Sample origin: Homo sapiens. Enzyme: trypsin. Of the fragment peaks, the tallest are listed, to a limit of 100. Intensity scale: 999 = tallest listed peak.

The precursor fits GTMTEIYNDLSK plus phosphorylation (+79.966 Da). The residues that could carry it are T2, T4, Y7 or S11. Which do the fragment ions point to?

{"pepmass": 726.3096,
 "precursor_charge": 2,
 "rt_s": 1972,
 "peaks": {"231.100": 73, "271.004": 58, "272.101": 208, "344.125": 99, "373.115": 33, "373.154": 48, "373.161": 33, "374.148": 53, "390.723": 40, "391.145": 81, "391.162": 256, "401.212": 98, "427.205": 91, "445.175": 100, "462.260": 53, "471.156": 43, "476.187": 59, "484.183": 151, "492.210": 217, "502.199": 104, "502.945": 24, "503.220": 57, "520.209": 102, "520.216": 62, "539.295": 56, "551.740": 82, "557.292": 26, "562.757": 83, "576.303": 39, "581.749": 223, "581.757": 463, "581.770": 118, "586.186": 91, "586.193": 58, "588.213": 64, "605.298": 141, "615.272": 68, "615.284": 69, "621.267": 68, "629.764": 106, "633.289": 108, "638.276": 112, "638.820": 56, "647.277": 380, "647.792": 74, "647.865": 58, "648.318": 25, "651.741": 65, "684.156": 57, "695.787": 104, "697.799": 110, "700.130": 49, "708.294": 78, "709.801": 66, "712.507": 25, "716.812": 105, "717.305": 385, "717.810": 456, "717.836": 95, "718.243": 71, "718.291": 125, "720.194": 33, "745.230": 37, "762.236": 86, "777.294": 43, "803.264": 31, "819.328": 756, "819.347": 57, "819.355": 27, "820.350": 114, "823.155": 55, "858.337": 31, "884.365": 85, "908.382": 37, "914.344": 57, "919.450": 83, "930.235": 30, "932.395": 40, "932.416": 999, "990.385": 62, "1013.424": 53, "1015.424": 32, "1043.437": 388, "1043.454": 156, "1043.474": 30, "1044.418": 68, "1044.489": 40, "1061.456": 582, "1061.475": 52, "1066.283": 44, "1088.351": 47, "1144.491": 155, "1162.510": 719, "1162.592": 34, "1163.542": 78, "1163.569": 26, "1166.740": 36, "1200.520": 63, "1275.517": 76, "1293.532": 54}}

The signal assigned to y6 at 819.328, y7 at 932.416 and y8 at 1061.456 is compatible with Y7 and not with T4. On the basis of y4 at 462.260 and y5 at 576.303, the site that fits is Y7, not S11. What is seen for y6 at 819.328, y7 at 932.416 and y9 at 1162.510 fits Y7 and does not fit T2. GTMTEIY[Phospho]NDLSK, modified at Y7.

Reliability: high, 99%
Explained peaks: 932.416 y7, 819.328 y6, 1162.510 y9, 1061.456 y8, 581.757 y9^2, 717.810 p-17^2, 1043.437 y8-18, 717.305 p-18^2, 647.277 y10^2, 391.162 b4, 492.210 a5, 272.101 b3-18, 1144.491 y9-18, 605.298 a6, 638.276 y10-18^2, 697.799 y11^2, 633.289 b6, 502.199 b5-18, 520.209 b5, 1275.517 y10-18, 231.100 int. TE, 615.284 b6-18, 1044.418 y8-17, 586.193 int. IY[Phospho]ND, 1293.532 y10, 462.260 y4, 373.154 b4-18, 1088.351 b9-17, 576.303 y5